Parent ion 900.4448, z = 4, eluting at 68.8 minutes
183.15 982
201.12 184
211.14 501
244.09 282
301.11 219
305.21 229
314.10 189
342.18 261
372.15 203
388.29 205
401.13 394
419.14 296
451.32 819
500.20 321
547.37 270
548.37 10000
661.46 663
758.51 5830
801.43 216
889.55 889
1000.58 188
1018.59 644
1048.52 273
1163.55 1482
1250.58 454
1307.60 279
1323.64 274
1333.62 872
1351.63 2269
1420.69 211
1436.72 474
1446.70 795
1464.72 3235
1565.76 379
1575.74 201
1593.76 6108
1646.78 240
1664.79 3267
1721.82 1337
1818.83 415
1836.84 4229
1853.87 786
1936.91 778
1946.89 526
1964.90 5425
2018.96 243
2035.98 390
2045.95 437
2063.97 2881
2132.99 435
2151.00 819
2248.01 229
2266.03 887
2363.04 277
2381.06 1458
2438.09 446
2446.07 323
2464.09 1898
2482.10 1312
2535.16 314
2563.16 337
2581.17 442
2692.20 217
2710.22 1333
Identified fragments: y1 +K(+304.21) (451.32), y2 +P (548.37), y3 +L (661.46), y4 +P (758.51), y5 +M (889.55), y6 +E (1018.59), b6 (1048.52), b7 +D (1163.55), b8 +S (1250.58), b9 +T (1351.63), b10 +I (1464.72), b11 +E (1593.76), b12 +A (1664.79), b13 +G (1721.82), b14 +D (1836.84), b15 +Q (1964.90), b16 +V (2063.97), b17 +S (2151.00), b18 +D (2266.03), b19 +D (2381.06), b20 +T (2482.10), b21 +V (2581.17), b22 +E (2710.22), y6-H2O (1000.58), b9-H2O (1333.62), b10-H2O (1446.70), b11-H2O (1575.74), b12-H2O (1646.78), b14-H2O (1818.83), b15-H2O (1946.89), b16-H2O (2045.95), b17-H2O (2132.99), b18-H2O (2248.01), b19-H2O (2363.04), b20-H2O (2464.09), b21-H2O (2563.16), b22-H2O (2692.20), a9 (1323.64), a10 (1436.72), a11 (1565.76), a15 (1936.91), a16 (2035.98), int(PL-CO) (183.15), int(TV) (201.12), int(PL) (211.14), int(DQ) (244.09), int(GDQ) (301.11), int(MPL) (342.18), int(AGDQ) (372.15), int(SDDT) (419.14), tag ion (305.21)
Top candidate: (+304.21)-AREEEEDSTIEAGDQVSDDTVEMPLPK(+304.21)
Confidence: secure, 99%
PTMs: a TMTpro tag on the N-terminus and a TMTpro tag on K27; Chemical formula: C138[13C]14H246N34[15N]4O59S; Precursor error: +0.3 ppm; Matched intensity: 94%; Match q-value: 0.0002; Protein: Nucleoprotein TPR (Tpr, F1MA98); Residues: 1830-1856; Taxon: Rattus norvegicus; Precursor neutral mass: 3597.750 Da

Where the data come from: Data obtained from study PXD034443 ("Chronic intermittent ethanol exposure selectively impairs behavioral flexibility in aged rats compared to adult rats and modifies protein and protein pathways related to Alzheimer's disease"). The sample was sourced from Rattus norvegicus. Sample details: material: hippocampus; time: aged (70 weeks old at start); tmt mix: ethanol gavage and water gavage rats; fraction: 6. The protease here was trypsin. These spectra were measured on Q Exactive HF.